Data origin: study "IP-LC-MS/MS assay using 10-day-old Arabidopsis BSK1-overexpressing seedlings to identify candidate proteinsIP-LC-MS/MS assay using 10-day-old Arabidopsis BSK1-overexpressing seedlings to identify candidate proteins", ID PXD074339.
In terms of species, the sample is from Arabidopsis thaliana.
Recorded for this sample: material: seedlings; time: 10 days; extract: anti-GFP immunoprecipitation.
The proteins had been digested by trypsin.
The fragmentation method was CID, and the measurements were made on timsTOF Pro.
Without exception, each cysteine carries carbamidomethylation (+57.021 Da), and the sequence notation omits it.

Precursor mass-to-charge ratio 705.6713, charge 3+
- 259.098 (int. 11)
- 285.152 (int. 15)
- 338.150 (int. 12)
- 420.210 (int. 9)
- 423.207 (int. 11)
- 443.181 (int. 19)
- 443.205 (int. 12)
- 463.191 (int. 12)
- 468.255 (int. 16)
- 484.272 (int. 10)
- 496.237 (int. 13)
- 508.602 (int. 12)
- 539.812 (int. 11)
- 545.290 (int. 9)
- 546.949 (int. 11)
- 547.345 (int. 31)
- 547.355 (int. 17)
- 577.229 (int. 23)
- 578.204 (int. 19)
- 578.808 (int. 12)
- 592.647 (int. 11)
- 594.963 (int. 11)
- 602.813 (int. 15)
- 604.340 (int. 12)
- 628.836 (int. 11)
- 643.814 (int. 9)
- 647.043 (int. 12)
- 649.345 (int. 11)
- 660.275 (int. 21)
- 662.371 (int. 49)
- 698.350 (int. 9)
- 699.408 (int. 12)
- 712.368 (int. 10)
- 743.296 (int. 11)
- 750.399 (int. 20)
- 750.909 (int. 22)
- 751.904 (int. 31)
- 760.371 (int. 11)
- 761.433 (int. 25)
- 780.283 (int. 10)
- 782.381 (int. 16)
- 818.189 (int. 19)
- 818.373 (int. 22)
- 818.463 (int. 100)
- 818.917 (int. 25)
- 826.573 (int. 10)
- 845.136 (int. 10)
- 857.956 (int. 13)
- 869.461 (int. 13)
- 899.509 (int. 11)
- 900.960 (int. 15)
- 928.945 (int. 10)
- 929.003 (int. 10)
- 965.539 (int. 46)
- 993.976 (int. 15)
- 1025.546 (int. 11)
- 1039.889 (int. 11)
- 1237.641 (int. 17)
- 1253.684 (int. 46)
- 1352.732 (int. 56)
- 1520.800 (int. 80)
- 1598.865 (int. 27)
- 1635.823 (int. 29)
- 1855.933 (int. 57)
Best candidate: QMGYDPSEELFGVDFKPR [99%]
Modified residues: none
Formula: C95H139N23O30S
Calculated monoisotopic mass: 2113.9779 Da
Bond coverage: 12 of 17
Measured neutral mass: 2113.992 Da
Order taken from the database: G3-Y4, S7-E8, F15-R18
Ion assignments:
- 259.098 (int. 11) [unknown]
- 285.152 (int. 15) [unknown]
- 338.150 (int. 12) [unknown]
- 420.210 (int. 9) [unknown]
- 423.207 (int. 11) [unknown]
- 443.181 (int. 19) [PSEE internal]
- 443.205 (int. 12) [unknown]
- 463.191 (int. 12) [YDPS internal]
- 468.255 (int. 16) [unknown]
- 484.272 (int. 10) [unknown]
- 496.237 (int. 13) [unknown]
- 508.602 (int. 12) [unknown]
- 539.812 (int. 11) [y_9++]
- 545.290 (int. 9) [unknown]
- 546.949 (int. 11) [unknown]
- 547.345 (int. 31) [y_4]
- 547.355 (int. 17) [unknown]
- 577.229 (int. 23) [unknown]
- 578.204 (int. 19) [b_5-NH3]
- 578.808 (int. 12) [unknown]
- 592.647 (int. 11) [unknown]
- 594.963 (int. 11) [unknown]
- 602.813 (int. 15) [unknown]
- 604.340 (int. 12) [y_10++]
- 628.836 (int. 11) [unknown]
- 643.814 (int. 9) [unknown]
- 647.043 (int. 12) [unknown]
- 649.345 (int. 11) [unknown]
- 660.275 (int. 21) [unknown]
- 662.371 (int. 49) [y_5]
- 698.350 (int. 9) [unknown]
- 699.408 (int. 12) [unknown]
- 712.368 (int. 10) [y_12++]
- 743.296 (int. 11) [unknown]
- 750.399 (int. 20) [unknown]
- 750.909 (int. 22) [unknown]
- 751.904 (int. 31) [y_13-H2O++]
- 760.371 (int. 11) [unknown]
- 761.433 (int. 25) [y_6]
- 780.283 (int. 10) [unknown]
- 782.381 (int. 16) [unknown]
- 818.189 (int. 19) [unknown]
- 818.373 (int. 22) [unknown]
- 818.463 (int. 100) [y_7]
- 818.917 (int. 25) [unknown]
- 826.573 (int. 10) [unknown]
- 845.136 (int. 10) [unknown]
- 857.956 (int. 13) [unknown]
- 869.461 (int. 13) [unknown]
- 899.509 (int. 11) [unknown]
- 900.960 (int. 15) [unknown]
- 928.945 (int. 10) [unknown]
- 929.003 (int. 10) [unknown]
- 965.539 (int. 46) [y_8]
- 993.976 (int. 15) [y_17++]
- 1025.546 (int. 11) [unknown]
- 1039.889 (int. 11) [unknown]
- 1237.641 (int. 17) [unknown]
- 1253.684 (int. 46) [unknown]
- 1352.732 (int. 56) [unknown]
- 1520.800 (int. 80) [y_13]
- 1598.865 (int. 27) [unknown]
- 1635.823 (int. 29) [y_14]
- 1855.933 (int. 57) [y_16]